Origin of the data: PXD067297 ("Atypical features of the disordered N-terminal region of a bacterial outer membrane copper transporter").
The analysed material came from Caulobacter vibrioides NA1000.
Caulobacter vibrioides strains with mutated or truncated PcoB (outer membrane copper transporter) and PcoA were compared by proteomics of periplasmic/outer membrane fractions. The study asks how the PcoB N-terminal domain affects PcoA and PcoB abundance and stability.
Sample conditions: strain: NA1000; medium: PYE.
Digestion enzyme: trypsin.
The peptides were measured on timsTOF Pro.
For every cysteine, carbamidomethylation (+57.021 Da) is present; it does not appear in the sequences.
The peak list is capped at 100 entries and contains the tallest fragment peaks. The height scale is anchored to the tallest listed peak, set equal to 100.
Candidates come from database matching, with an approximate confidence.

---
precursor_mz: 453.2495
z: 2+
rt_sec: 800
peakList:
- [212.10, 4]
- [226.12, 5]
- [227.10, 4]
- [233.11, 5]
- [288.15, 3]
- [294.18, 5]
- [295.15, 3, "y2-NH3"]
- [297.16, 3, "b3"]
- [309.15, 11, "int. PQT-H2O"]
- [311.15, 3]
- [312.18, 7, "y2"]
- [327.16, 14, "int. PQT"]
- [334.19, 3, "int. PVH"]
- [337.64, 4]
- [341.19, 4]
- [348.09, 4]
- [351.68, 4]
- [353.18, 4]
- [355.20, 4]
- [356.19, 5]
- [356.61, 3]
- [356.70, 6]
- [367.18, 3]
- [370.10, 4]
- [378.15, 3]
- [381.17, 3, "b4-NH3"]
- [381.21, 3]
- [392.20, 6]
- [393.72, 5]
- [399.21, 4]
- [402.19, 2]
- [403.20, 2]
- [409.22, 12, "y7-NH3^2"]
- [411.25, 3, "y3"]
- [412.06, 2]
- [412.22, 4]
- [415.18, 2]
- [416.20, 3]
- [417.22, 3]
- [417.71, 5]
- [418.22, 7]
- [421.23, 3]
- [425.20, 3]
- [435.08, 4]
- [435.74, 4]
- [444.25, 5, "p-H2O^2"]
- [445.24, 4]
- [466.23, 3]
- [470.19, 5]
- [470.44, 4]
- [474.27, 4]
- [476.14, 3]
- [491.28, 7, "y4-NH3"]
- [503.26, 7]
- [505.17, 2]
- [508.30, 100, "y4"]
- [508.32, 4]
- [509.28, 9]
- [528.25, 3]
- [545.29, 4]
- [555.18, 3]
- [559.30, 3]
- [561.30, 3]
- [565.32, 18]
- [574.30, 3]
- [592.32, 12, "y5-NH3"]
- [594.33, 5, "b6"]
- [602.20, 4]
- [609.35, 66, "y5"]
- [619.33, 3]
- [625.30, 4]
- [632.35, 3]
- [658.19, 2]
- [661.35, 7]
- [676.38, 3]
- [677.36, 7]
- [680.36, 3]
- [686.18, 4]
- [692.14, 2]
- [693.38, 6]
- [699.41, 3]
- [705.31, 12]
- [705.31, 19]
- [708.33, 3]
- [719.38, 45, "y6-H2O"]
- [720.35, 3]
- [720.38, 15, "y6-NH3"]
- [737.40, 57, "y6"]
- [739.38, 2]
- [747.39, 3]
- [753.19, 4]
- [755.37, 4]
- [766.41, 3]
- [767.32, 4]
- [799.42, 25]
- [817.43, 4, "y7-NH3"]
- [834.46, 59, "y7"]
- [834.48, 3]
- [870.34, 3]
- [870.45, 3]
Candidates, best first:
1) APQTPVHR - 99%
Mods: none; Elemental formula: C39H64N14O11; Calculated mass: 904.4879 Da; Error: -3.8 ppm; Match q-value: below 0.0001; From protein: Prolyl 4-hydroxylase, alpha subunit (CCNA_02912, A0A0H3CBT9); Organism: Caulobacter vibrioides; Order not fixed by the main ion series: H7-R8